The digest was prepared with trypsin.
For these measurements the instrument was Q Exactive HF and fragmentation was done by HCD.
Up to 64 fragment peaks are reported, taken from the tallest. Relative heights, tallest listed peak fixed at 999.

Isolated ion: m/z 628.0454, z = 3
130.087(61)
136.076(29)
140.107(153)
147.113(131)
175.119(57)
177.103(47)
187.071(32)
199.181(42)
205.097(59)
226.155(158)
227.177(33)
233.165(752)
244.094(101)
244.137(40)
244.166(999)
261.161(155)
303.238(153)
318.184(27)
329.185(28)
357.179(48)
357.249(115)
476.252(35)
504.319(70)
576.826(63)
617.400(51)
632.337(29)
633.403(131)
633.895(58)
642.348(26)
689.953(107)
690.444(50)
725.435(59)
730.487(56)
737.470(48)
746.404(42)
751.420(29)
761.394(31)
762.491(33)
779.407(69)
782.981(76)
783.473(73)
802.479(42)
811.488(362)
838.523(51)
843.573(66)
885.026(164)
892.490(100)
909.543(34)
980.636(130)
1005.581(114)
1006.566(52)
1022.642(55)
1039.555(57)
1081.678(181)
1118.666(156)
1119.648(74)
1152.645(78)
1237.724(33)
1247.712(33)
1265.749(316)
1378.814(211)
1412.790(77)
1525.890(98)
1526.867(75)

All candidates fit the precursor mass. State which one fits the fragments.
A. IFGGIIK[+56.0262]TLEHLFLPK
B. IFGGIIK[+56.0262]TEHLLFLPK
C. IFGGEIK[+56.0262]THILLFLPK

(C)
b and y ions matched in the spectrum: 13 for A, 16 for B and 21 for C.

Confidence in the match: 90%
Explained peaks: y1-NH3 = 130.09, y1 = 147.11, int. FG-CO = 177.10, int. GE = 187.07, int. IL-CO = 199.18, int. FG = 205.10, y2-H2O = 226.16, int. IL = 227.18, a2 = 233.17, int. GGE = 244.09, y2 = 244.17, b2 = 261.16, b3 = 318.18, int. GGEI = 357.18, y3 = 357.25, y4 = 504.32, b10^2 = 576.83, y5 = 617.40, y10^2 = 633.40, y11^2 = 689.95, y6 = 730.49, y13^2 = 782.98, y14-H2O^2 = 802.48, y14^2 = 811.49, y7 = 843.57, y15^2 = 885.03, y8 = 980.64, b9 = 1039.56, y9 = 1081.68, b10 = 1152.65, b11-H2O = 1247.71, b12 = 1378.81, b13 = 1525.89